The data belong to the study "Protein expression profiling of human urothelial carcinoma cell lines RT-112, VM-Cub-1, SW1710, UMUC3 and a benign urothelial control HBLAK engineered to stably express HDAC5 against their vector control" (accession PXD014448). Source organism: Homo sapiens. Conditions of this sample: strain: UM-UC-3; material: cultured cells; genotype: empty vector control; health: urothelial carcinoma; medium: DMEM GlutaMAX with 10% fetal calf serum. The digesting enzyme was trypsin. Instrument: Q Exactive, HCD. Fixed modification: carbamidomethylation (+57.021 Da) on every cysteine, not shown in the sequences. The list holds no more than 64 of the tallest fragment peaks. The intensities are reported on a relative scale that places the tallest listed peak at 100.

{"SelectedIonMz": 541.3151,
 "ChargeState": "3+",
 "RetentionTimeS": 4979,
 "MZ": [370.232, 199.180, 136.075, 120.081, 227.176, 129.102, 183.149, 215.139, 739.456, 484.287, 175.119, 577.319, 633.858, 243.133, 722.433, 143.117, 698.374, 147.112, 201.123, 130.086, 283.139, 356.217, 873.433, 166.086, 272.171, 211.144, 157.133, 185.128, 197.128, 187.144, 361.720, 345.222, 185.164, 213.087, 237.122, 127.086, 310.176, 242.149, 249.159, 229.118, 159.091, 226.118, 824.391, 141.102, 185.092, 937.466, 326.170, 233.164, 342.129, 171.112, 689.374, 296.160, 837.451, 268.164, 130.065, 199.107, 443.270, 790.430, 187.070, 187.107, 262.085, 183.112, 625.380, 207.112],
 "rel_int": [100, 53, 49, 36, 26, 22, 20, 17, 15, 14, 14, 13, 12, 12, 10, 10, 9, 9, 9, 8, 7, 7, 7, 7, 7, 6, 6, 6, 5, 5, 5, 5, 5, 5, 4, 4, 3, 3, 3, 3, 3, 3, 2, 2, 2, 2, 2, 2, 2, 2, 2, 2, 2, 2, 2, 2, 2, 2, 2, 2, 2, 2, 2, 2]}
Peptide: LLELADIDPTLRPR
Reliability: 99%
PTMs: none
Monoisotopic mass: 1620.9199 Da
Mass error: +2.2 ppm
Share of listed intensity explained: 61%
Cleavages seen: 7 of 13
Source protein: Dimethyladenosine transferase 1, mitochondrial (TFB1M, Q8WVM0)
Position in protein: 280-293
Taxon: Homo sapiens
Observed mass: 1620.923 Da
Residues the ladder does not order: A5-D6, I7-D8, P9-R12
Annotation: 157.133: internal-LA-CO; 171.112: internal-PT-CO; 175.119: y1; 185.092: internal-DP-CO; 185.128: internal-LA; 187.070: internal-AD; 187.144: internal-TL-CO; 197.128: internal-TL-H2O; 199.107: internal-PT; 199.180: a2; 201.123: internal-DI-CO; 213.087: internal-DP; 215.139: internal-TL; 227.176: b2; 229.118: internal-DI; 243.133: internal-LE; 272.171: y2; 326.170: internal-IDP; 356.217: b3; 361.720: y6-NH3++; 370.232: y6++; 484.287: y8++; 577.319: y10++; 625.380: y5-NH3; 633.858: y11++; 689.374: y12-H2O++; 698.374: y12++; 722.433: y6-NH3; 739.456: y6; 837.451: y7-NH3